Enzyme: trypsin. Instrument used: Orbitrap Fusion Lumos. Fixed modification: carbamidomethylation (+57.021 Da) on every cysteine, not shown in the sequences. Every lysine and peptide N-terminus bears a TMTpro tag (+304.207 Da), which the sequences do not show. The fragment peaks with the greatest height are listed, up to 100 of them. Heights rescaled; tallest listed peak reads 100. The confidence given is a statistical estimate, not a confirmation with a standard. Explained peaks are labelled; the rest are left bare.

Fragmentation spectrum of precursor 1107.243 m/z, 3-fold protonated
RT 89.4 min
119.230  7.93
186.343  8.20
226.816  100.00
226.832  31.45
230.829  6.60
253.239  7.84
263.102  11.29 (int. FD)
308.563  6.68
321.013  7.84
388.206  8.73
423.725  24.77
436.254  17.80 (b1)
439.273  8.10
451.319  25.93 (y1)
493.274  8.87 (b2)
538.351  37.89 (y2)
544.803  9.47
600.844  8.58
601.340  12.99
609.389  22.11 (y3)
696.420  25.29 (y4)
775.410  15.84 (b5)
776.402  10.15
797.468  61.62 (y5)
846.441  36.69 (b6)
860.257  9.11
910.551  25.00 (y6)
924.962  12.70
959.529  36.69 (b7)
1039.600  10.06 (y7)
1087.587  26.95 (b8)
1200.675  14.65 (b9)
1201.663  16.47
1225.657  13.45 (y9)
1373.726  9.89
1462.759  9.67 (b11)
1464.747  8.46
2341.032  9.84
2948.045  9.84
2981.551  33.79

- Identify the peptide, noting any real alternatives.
  MGPGQALQLFDGSNQVFDAEITSASK (0.99)

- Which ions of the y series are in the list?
  y1, y2, y3, y4, y5, y6, y7 and y9.

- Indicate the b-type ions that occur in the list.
  b1, b2, b5, b6, b7, b8, b9 and b11.

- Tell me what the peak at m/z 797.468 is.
  Ion: y5. m/z: 797.468. Corresponds to the last 5 residues (TSASK), charge 1+.

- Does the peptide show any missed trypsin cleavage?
  Missed cleavages: none.